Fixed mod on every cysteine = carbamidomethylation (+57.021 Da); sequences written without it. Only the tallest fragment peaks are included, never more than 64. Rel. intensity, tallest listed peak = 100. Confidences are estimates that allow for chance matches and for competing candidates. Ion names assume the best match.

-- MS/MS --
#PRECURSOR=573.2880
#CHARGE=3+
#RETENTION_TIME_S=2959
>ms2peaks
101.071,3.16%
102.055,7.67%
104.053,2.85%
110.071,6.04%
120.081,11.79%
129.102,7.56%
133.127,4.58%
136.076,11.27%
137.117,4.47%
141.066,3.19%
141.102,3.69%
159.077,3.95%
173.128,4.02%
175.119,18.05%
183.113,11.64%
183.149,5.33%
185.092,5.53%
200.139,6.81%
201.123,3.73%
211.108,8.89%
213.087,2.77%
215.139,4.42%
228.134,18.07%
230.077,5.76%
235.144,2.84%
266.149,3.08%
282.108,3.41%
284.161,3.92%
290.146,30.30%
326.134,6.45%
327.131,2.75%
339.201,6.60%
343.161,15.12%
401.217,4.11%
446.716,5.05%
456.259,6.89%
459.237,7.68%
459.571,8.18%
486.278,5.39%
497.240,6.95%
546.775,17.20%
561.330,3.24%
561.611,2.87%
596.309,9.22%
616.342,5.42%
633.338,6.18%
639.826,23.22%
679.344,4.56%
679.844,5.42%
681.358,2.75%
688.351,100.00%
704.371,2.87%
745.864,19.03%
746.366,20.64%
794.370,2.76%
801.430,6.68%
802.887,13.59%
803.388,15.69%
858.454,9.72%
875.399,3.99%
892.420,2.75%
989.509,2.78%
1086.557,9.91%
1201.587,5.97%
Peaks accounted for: {"175.119": "y1", "290.146": "y2", "892.420": "y7", "446.716": "y7^2+", "497.240": "y8^2+", "546.775": "y9^2+", "596.309": "y10^2+", "639.826": "y11^2+", "688.351": "y12^2+", "459.237": "y12^3+", "745.864": "y13^2+", "802.887": "y14^2+", "228.134": "b2", "343.161": "b3", "875.399": "y7-17", "679.344": "y12-18^2+", "679.844": "y12-17^2+", "794.370": "y14-17^2+", "211.108": "b2-17", "326.134": "b3-17", "200.139": "a2", "173.128": "int VT-28", "183.113": "int VT-18", "185.092": "int PS", "201.123": "int VT", "213.087": "int DP", "230.077": "int ND", "266.149": "int PSV-18", "284.161": "int PSV", "327.131": "int NDP", "120.081": "F immonium", "459.571": "y12^3+ 13C", "746.366": "y13^2+ 13C", "803.388": "y14^2+ 13C"}
Potential peptides:
1) LNDPSVVTPFSRDDR [high, 99%]
Formula: C73H116N22O26 | Monoisotopic mass: 1716.8431 Da | Precursor mass error: -0.5 ppm | Matched intensity: 73% | Protein's organism: Homo sapiens | Order taken from the database: P9-D13

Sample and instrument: organism=Homo sapiens. Sample conditions: extract: whole proteome; method: triplex SILAC (light/medium/heavy), basic reversed-phase fractionation, Q Exactive; silac mix: light DMSO, medium lenalidomide 1 uM, heavy lenalidomide 10 uM; fraction: 01. Protease: trypsin. The peptide ions were fragmented by HCD.